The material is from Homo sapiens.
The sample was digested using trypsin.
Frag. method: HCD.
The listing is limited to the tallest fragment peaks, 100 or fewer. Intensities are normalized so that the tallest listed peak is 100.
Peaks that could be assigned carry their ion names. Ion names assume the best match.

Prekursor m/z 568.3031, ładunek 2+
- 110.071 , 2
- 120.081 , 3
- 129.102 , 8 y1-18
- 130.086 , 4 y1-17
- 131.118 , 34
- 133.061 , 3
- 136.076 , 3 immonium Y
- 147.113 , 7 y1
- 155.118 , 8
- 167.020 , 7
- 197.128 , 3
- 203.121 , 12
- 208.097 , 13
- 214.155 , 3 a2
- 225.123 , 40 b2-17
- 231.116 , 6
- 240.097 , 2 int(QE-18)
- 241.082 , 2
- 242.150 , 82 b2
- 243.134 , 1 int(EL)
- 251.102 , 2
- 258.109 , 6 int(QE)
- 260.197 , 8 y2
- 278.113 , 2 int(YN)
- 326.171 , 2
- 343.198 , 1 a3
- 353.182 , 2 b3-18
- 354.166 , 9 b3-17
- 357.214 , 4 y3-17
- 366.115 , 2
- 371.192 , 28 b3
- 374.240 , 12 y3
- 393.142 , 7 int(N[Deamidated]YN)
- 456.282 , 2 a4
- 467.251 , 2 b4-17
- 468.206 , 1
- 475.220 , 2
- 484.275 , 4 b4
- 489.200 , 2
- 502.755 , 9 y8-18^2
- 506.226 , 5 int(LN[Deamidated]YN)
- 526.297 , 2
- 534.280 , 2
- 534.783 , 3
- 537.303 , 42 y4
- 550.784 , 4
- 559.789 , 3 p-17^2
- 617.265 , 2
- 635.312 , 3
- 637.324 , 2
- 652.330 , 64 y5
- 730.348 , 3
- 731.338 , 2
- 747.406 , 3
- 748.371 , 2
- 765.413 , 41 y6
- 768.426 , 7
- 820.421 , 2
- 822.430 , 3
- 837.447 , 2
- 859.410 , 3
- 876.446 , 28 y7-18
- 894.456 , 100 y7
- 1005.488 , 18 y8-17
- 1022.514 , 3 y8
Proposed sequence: LQELN[Deamidated]YNLK
Confidence in the match: 99%
Other candidates: none close
Modifications: deamidation on N5
Precursor mass error: -0.4 ppm
Matched intensity: 79%
Cleavages seen: 8 of 8
Protein's organism: Homo sapiens
Measured neutral mass: 1134.592 Da
Residues whose order the peaks leave open: none